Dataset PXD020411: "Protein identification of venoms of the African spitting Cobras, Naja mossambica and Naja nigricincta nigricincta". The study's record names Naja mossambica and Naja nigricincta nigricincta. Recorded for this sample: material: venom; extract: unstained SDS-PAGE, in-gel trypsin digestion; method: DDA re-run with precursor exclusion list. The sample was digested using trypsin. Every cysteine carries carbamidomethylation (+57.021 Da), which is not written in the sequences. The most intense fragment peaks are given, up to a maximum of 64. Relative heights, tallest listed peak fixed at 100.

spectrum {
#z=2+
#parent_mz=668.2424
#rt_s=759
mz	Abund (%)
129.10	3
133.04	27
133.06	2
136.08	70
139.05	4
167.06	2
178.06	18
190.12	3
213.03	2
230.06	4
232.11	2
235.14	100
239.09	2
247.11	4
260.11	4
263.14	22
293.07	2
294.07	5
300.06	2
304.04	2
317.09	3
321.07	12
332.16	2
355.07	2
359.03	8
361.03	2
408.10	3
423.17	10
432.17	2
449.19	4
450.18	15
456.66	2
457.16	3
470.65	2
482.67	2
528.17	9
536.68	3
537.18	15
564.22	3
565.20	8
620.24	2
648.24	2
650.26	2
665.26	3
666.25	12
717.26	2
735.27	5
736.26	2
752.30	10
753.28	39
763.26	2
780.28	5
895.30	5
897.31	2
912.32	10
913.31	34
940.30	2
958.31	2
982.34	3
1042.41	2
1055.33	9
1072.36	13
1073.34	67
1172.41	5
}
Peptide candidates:
1) YVCCSTDRCN[Deamidated] [0.99]
PTMs: deamidation on N10
Chemical formula: C50H78N16O21S3
Calculated monoisotopic mass: 1334.4690 Da
Source protein: Cytotoxin 4 (P01452)
Position in protein: 51-60
Precursor neutral mass: 1334.470 Da
Order not shown by the fragments: C9-N10
Explained peaks: imm. C(cam) at 133.04, imm. Y at 136.08, int. VC-CO at 232.11, a2 at 235.14, int. VC at 260.11, b2 at 263.14, int. CC-CO at 293.07, y2 at 294.07, int. CC at 321.07, int. CCS at 408.10, b3 at 423.17, y3-H2O at 432.17, y3 at 450.18, y7²⁺ at 457.16, y8-H2O²⁺ at 528.17, y8²⁺ at 537.18, y4 at 565.20, y5-H2O at 648.24, y5 at 666.25, y6-H2O at 735.27, y6 at 753.28, y7-H2O at 895.30, y7 at 913.31, b8 at 1042.41, y8-H2O at 1055.33, y8 at 1073.34, y9 at 1172.41